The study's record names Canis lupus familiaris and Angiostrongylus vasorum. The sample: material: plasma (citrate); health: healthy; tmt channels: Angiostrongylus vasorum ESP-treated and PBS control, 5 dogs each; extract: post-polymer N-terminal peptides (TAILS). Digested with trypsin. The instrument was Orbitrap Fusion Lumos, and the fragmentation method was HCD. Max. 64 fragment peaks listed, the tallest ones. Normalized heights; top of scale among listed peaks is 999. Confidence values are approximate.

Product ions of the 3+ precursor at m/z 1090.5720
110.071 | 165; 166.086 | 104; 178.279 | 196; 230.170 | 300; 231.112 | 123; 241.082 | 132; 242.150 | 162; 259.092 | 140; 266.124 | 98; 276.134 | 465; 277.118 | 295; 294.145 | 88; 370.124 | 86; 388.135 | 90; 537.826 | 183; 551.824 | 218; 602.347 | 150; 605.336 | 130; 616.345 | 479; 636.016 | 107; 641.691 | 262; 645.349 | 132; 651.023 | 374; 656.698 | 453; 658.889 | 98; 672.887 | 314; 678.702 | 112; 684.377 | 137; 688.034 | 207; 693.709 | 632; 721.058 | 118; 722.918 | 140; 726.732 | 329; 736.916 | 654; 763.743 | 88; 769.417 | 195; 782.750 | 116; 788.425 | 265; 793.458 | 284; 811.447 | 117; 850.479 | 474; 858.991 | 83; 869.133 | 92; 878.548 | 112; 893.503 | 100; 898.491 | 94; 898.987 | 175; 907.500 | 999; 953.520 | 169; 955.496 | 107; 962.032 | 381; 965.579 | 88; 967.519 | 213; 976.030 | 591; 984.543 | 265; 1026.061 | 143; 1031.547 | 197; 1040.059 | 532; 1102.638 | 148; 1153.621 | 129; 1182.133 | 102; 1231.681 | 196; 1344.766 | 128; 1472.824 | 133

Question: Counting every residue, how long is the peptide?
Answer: The peptide is 24 residues long.

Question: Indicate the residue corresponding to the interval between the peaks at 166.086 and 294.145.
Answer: Spacing 128.059 -> glutamine (Q), residue mass 128.059.

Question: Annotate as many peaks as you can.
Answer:
* 166.086 = y1
* 294.145 = y2
* 878.548 = b4
* 965.579 = b5
* 1102.638 = b6
* 551.824 = b6++
* 1231.681 = b7
* 616.345 = b7++
* 1344.766 = b8
* 672.887 = b8++
* 1472.824 = b9
* 736.916 = b9++
* 793.458 = b10++
* 850.479 = b11++
* 907.500 = b12++
* 976.030 = b13++
* 1040.059 = b14++
* 1153.621 = b16++
* 1182.133 = b17++
* 276.134 = y2-H2O
* 277.118 = y2-NH3
* 898.491 = b12-H2O++
* 898.987 = b12-NH3++
* 967.519 = b13-NH3++
* 1031.547 = b14-NH3++
* 241.082 = internal EE-H2O
* 242.150 = internal LQ
* 259.092 = internal EE
* 266.124 = internal HQ
* 370.124 = internal EEE-H2O
* 388.135 = internal EEE
* 110.071 = Imm-H
* 230.170 = tag ion

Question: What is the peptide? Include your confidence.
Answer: [TMT6plex]-SGFK[TMT6plex]SHELQLNNHQVQGLEEELQF
Match confidence: 99%

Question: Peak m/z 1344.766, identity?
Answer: Identity of m/z 1344.766: b8 - the first 8 residues (SGFKSHEL), charge 1+.